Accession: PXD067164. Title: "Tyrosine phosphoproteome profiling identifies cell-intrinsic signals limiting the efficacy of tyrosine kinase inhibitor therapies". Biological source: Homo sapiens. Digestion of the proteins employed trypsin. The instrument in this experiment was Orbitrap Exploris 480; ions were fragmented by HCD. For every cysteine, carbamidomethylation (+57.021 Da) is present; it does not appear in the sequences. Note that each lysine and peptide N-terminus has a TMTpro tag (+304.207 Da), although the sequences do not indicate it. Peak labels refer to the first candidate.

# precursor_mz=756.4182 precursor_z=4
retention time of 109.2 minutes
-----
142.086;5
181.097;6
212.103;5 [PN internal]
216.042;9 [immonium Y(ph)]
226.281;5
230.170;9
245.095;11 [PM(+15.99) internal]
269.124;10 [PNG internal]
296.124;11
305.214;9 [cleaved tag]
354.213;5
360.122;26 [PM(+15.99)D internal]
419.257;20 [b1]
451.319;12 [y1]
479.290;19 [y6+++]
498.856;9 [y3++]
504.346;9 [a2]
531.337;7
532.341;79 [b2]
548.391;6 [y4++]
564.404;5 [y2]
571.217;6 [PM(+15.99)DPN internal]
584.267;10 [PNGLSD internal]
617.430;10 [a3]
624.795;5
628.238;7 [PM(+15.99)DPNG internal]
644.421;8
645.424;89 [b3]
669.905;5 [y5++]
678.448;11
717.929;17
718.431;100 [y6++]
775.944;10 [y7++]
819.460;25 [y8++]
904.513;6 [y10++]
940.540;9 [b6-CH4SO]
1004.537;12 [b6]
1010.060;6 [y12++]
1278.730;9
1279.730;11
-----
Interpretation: NLIPM(+15.99)DPNGLSDPY(+79.97)VKLK, probability 99%
Calculated mass: 3021.6432 Da
Error: +0.2 ppm
Explained intensity: 83%
Backbone bonds with an ion: 13 of 17
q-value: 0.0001
Neutral mass: 3021.644 Da
Order not fixed by the main ion series: P4-D6, P7-N8, G9-L10